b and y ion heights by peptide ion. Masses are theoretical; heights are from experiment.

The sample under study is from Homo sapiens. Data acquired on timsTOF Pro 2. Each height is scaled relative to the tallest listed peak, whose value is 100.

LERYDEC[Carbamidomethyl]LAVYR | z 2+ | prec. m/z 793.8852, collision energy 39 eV
338.182 95 y2+
399.235 79 b3+
437.251 95 y3+
677.325 100 b5+
806.368 74 b6+
1025.472 39 y8+
1150.520 82 b9+
1188.535 61 y9+

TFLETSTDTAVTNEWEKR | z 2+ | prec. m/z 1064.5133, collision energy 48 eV
303.214 85 y2+
362.207 23 b3+
491.250 50 b4+
592.298 21 b5+
861.421 23 y6+
962.469 25 y7+
996.452 56 b9+
1449.697 33 y12+
1637.777 100 y14+
1696.770 60 b15+

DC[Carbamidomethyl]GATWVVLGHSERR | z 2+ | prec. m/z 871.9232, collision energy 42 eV
331.220 100 y2+
333.086 68 b3+
505.171 35 b5+
684.354 19 y5+
741.375 17 y6+
790.319 38 b7+
854.459 16 y7+
1052.596 16 y9+

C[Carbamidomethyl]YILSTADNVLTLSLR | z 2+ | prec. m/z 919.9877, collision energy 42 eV
324.101 64 b2+
437.185 62 b3+
488.319 7 y4+
550.269 33 b4+
589.367 19 y5+
637.301 24 b5+
915.562 14 y8+
1030.589 40 y9+
1101.626 100 y10+
1137.525 14 b10+
1202.674 35 y11+
1289.706 39 y12+
1402.790 21 y13+
1515.874 14 y14+

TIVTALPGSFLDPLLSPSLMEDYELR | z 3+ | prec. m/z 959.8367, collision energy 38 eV
215.139 12 b2+
415.255 12 b4+
417.246 74 y3+
486.292 50 b5+
578.271 22 y9++
599.376 50 b6+
626.798 54 y10++
670.314 38 y11++
695.336 73 y5+
753.451 46 b8+
824.378 42 y6+
831.924 100 y14++
889.438 23 y15++
955.419 34 y7+
1068.503 78 y8+
1100.635 63 b11+
1140.067 32 y20++
1155.535 28 y9+
1196.609 11 y21++
1215.662 11 b12+
1252.588 42 y10+
1339.620 23 y11+
1425.799 38 b14+
1662.841 25 y14+

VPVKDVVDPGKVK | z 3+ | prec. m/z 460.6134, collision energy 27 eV
197.128 27 b2+
246.181 16 y2+
264.679 6 y5++
296.197 29 b3+
431.298 24 y4+
528.350 100 y5+
539.319 27 b5+
592.356 15 y11++
638.387 15 b6+
643.377 20 y6+
956.541 14 y9+

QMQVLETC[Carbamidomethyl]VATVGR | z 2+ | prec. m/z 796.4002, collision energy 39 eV
232.140 56 y2+
260.106 21 b2+
331.209 33 y3+
388.165 54 b3+
432.257 8 y4+
487.233 40 b4+
503.294 9 y5+
600.317 9 b5+
602.362 100 y6+
729.360 21 b6+
762.393 32 y7+
863.440 67 y8+
992.483 9 y9+
1105.567 87 y10+
1204.635 8 y11+
1332.694 32 y12+
1463.734 66 y13+

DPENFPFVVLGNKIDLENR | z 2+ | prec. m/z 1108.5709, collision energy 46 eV
418.204 69 y3+
456.173 43 b4+
531.289 42 y4+
603.241 42 b5+
946.430 53 b8+
1058.559 26 y9+
1158.583 45 b10+
1171.643 21 y10+
1457.742 28 b13+
1516.848 100 y13+
1570.826 46 b14+

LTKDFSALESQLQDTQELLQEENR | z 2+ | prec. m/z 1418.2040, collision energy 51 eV
418.204 51 y3+
547.247 100 y4+
675.306 14 y5+
1374.650 15 y11+
1461.758 15 b13+
1615.792 17 y13+

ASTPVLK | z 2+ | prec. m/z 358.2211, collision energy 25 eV
147.113 100 y1+
260.197 44 y2+
359.265 52 y3+
456.245 65 b5+
569.329 10 b6+
644.398 45 y6+

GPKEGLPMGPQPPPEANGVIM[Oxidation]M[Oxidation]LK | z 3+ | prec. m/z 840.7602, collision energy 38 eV
412.219 66 b4+
434.223 100 b9++
469.241 31 b5+
469.246 42 y8++
569.286 16 y10++
582.325 9 b6+
714.865 46 y13++
867.439 30 b9+
969.978 46 y18++
1119.552 8 y21++
1187.584 9 b23++
1383.709 38 b14+

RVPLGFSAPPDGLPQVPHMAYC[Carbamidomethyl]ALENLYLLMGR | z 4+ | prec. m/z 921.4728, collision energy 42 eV
232.140 78 y2+
363.181 33 y3+
466.314 50 b4+
476.265 83 y4+
523.335 46 b5+
589.349 94 y5+
597.817 42 b12++
611.337 25 y10++
654.359 8 b13++
670.404 9 b6+
752.412 100 y6+
757.436 42 b7+
828.473 70 b8+
865.496 8 y7+
979.539 39 y8+
1026.497 16 y17++
1076.031 42 y18++
1108.582 8 y9+
1137.605 34 b11+
1188.587 37 y20++
1194.627 8 b12+
1231.609 34 b23++
1273.640 37 y22++
1292.703 18 y11+
1307.711 9 b13+
1352.672 39 b25++
1379.679 48 y24++
1409.694 8 b26++
1428.206 9 y25++
1452.734 9 y12+

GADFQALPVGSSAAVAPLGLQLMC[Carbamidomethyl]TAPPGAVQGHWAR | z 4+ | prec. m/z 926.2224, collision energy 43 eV
244.093 10 b3+
246.156 14 y2+
391.161 17 b4+
432.235 7 y3+
519.220 7 b5+
539.781 8 y10++
588.307 100 y11++
590.257 13 b6+
623.826 13 y12++
626.316 14 y5+
703.341 44 b7+
754.374 34 y6+
819.885 34 y15++
853.443 17 y7+
940.456 22 y17++
981.501 33 y9+
1025.509 6 y19++
1078.554 6 y10+
1082.051 14 y20++
1130.548 32 b12+
1130.578 6 y21++
1166.096 14 y22++
1175.607 64 y11+
1201.585 29 b13+
1215.630 29 y23++
1246.644 6 y12+
1251.149 7 y24++
1272.622 22 b14+
1347.692 15 y13+
1371.690 14 b15+
1507.722 7 y14+
1638.763 31 y15+